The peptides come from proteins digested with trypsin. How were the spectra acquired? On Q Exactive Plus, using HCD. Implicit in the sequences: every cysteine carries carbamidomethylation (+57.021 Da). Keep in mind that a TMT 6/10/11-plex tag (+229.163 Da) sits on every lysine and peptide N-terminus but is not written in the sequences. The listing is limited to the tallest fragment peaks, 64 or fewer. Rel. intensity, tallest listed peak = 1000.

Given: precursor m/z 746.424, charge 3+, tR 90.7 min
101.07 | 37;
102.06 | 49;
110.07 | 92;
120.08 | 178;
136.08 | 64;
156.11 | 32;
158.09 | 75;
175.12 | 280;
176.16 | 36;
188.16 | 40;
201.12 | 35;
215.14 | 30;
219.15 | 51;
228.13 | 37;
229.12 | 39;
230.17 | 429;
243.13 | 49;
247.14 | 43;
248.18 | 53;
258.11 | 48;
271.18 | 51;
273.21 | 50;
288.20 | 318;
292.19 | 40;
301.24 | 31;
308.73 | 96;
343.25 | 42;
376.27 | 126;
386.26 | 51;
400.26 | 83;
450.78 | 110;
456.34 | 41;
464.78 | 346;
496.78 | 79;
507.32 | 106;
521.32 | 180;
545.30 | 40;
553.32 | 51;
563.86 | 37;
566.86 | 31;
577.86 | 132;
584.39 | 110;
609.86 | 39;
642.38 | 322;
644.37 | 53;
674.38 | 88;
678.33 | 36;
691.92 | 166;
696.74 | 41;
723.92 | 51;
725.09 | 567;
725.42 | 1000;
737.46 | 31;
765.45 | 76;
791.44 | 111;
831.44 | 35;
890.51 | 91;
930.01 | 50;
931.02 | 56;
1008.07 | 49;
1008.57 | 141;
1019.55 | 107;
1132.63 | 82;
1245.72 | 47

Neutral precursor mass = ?
M = (m/z − 1.00728) × 3 = 2236.250 Da.

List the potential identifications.
M[Oxidation]KEEIIEVFVQELR (near certain, 99%)

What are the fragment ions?
725.42,precursor-CH4SO^3 iso1
725.09,precursor-CH4SO^3
230.17,tag ion
288.20,y2
175.12,y1
120.08,imm. F
791.44,y6
1019.55,y8
890.51,y7
674.38,b7^2
1132.63,y9
496.78,b4^2
158.09,y1-NH3
644.37,y5
723.92,b8^2
553.32,b5^2
271.18,y2-NH3
102.06,imm. E
1245.72,y10
545.30,y4
609.86,b6^2
101.07,imm. Q

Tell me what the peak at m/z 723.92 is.
Peak at m/z 723.92, assigned b8^2: the first 8 residues (MKEEIIEV), charge 2+.

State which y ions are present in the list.
y1, y2, y4, y5, y6, y7, y8, y9 and y10.

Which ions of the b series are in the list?
b4, b5, b6, b7 and b8.